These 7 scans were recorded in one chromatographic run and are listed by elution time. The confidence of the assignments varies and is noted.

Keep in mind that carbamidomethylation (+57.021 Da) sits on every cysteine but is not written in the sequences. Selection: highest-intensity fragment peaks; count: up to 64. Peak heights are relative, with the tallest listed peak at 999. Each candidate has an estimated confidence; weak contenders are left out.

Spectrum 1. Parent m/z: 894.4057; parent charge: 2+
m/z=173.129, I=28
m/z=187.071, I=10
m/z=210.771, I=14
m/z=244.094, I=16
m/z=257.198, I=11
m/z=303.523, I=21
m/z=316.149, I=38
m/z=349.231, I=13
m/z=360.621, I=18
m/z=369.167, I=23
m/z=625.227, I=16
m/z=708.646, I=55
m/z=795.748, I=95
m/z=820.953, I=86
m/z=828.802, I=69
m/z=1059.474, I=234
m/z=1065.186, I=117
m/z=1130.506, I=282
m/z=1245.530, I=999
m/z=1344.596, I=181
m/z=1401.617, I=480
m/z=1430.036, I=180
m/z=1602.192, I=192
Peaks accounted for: a2+ (173.129); int. DA (187.071); int. DQ (244.094); b3+ (316.149); y9+ (1059.474); y10+ (1130.506); y11+ (1245.530); y12+ (1344.596); y13+ (1401.617)
Peptide: SIDAGVDASDDQQD[Dehydrated]ITR [less likely]; SIDAGVDASDD[Dehydrated]QQDITR [less likely]; SIDAGVDASD[Dehydrated]DQQDITR [less likely]
Measured neutral mass: 1786.797 Da

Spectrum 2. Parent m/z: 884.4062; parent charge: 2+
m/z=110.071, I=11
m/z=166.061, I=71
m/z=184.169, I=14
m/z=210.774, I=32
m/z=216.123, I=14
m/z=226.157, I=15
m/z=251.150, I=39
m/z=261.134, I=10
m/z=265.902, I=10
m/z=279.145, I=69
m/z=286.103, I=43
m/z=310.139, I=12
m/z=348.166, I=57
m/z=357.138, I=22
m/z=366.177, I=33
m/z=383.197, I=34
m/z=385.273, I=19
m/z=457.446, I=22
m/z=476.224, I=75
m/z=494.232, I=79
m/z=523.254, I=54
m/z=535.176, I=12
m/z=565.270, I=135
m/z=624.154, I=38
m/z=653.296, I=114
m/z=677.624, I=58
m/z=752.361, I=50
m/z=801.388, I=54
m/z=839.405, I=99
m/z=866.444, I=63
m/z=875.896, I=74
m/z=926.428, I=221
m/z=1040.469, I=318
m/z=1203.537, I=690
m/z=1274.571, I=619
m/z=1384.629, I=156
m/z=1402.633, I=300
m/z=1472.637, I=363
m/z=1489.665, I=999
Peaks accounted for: imm H (110.071); b1+ (166.061); a2+ (251.150); b2-H2O+ (261.134); b2+ (279.145); b3-H2O+ (348.166); b3+ (366.177); b4-H2O+ (476.224); b4+ (494.232); b5+ (565.270); y6+ (653.296); y7+ (752.361); y8+ (839.405); precursor-NH3++ (875.896); y9+ (926.428); y10+ (1040.469); y11+ (1203.537); y12+ (1274.571); y13-H2O+ (1384.629); y13+ (1402.633); y14-NH3+ (1472.637); y14+ (1489.665)
Peptide: [Formyl]-HLSQAYNSSVGGYNSR [highly likely]
Share of listed intensity explained: 90%
Species: Chlamydomonas reinhardtii
Measured neutral mass: 1766.798 Da

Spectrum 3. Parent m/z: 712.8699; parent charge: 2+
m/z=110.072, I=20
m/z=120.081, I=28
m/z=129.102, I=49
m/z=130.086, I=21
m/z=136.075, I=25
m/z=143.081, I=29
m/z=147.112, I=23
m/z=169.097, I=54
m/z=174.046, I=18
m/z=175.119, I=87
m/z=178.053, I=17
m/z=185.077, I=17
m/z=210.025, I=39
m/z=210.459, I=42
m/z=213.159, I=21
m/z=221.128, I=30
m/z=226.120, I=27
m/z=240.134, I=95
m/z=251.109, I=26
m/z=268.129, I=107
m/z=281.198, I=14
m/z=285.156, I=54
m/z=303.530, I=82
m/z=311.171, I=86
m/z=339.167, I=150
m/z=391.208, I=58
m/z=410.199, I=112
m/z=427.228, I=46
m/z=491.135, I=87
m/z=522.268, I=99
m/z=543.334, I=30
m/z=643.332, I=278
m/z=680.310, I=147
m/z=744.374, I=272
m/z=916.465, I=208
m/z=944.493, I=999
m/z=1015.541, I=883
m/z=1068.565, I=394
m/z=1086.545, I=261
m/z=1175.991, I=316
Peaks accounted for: imm H (110.072); imm Y (136.075); a2+ (143.081); int. AP (169.097); y1+ (175.119); a3+ (240.134); b3+ (268.129); a4+ (311.171); b4+ (339.167); b5+ (410.199); y5+ (643.332); y6+ (744.374); y8+ (944.493); y9+ (1015.541); y10-H2O+ (1068.565)
Peptide: [Formyl]-AAPAAASLTPAHYR [more likely than not]
Measured neutral mass: 1423.725 Da

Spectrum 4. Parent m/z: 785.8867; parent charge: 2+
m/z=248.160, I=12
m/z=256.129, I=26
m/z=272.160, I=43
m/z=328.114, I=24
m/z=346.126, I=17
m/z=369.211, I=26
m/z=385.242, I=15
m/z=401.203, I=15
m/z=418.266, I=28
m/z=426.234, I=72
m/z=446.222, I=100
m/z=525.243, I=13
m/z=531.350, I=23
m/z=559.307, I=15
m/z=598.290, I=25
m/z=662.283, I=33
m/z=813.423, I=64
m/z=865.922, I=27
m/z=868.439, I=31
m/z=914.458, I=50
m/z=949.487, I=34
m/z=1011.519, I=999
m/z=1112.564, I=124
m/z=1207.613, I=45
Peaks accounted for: int. PTG (256.129); b3-H2O+ (328.114); b3+ (346.126); y8+ (813.423); y9+ (914.458); y10+ (1011.519); y11+ (1112.564)
Peptide: ESELTPTGSNLLD[Dehydrated]GR [less likely]; ESELTPTGS[Dehydrated]NLLDGR [less likely]
Measured neutral mass: 1569.759 Da

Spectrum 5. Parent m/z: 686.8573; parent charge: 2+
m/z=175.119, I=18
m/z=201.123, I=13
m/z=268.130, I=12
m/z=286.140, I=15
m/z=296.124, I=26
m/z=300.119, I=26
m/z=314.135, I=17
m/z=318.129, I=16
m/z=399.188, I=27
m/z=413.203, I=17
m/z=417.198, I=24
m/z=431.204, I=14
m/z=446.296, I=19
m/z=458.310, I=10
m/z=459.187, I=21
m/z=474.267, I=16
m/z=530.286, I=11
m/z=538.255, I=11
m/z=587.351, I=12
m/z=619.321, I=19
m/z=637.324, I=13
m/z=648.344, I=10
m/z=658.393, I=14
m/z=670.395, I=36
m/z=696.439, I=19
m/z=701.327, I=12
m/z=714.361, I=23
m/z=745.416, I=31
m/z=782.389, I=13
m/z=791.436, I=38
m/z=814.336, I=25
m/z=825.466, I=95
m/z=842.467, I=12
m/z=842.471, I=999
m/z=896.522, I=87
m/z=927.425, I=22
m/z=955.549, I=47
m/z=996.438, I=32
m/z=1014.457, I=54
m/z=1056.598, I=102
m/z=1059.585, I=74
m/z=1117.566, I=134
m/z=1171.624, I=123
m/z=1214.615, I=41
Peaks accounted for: a3+ (286.140); b3-H2O+ (296.124); b3+ (314.135); y4+ (446.296); b4-H2O+ (459.187); y9++ (530.286); y6+ (696.439); b7+ (814.336); y8+ (896.522); b8+ (927.425); b9-H2O+ (996.438); b9+ (1014.457); y9+ (1059.585)
Peptide: [Formyl]-SPTYAEHLSVIK [highly likely]
Share of listed intensity explained: 18%
Species: Chlamydomonas reinhardtii
Measured neutral mass: 1371.700 Da

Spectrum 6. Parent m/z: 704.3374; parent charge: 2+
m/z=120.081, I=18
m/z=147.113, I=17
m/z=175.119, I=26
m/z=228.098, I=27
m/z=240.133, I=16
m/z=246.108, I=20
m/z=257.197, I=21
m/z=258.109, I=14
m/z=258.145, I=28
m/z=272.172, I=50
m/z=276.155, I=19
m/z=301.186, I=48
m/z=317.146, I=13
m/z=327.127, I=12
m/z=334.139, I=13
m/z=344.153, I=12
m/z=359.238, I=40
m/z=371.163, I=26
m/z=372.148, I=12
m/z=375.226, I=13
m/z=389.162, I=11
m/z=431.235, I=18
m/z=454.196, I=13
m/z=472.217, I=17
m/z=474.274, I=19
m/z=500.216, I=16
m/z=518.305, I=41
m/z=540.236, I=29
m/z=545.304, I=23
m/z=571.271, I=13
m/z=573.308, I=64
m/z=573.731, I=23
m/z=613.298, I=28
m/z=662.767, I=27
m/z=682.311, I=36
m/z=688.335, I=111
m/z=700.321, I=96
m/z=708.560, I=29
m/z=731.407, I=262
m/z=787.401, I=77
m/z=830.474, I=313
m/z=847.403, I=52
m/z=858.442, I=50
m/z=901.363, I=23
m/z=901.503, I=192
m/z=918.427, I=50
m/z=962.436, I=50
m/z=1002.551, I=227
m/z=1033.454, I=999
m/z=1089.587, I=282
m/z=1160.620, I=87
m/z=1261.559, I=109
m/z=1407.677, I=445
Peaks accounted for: imm F (120.081); y1+ (147.113); y2-H2O+ (258.145); y2+ (276.155); int. FAD (334.139); b3+ (371.163); y3+ (375.226); a4+ (472.217); b4+ (500.216); b5+ (613.298); b6-H2O+ (682.311); b6+ (700.321); b7+ (847.403); b8+ (918.427); b9+ (1033.454); b11+ (1261.559); precursor+ (1407.677)
Peptide: [Formyl]-RADELSFADVEK [more likely than not]
Measured neutral mass: 1406.660 Da

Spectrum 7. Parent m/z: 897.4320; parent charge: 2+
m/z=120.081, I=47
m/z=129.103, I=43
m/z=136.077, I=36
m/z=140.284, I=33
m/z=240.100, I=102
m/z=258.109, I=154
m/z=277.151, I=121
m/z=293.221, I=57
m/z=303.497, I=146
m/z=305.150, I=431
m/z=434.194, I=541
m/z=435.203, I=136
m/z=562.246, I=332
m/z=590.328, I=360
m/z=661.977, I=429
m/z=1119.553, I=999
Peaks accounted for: y1-H2O+ (129.103); imm Y (136.077); int. EQ-H2O (240.100); int. EQ (258.109); a2+ (277.151); b2+ (305.150); b3+ (434.194); b4+ (562.246); y4+ (590.328); y9+ (1119.553)
Peptide: [Formyl]-YIEQLVDADEKWEK [about even]
Measured neutral mass: 1792.849 Da

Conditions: The specimen is from Chlamydomonas reinhardtii. The study examines how UV-B exposure changes the proteome of the green alga Chlamydomonas reinhardtii, with attention to photoprotection and light-harvesting complex proteins. Cells were exposed to UV-B or kept under a UV-B-blocking filter, both under dim white light, for 16 h, in three biological replicates each. Experimental condition: material: cells, membrane-enriched pellet; treatment: UV-B; time: 16 h; medium: High Salt Medium. Digestion enzyme: trypsin. Recorded on Q Exactive HF.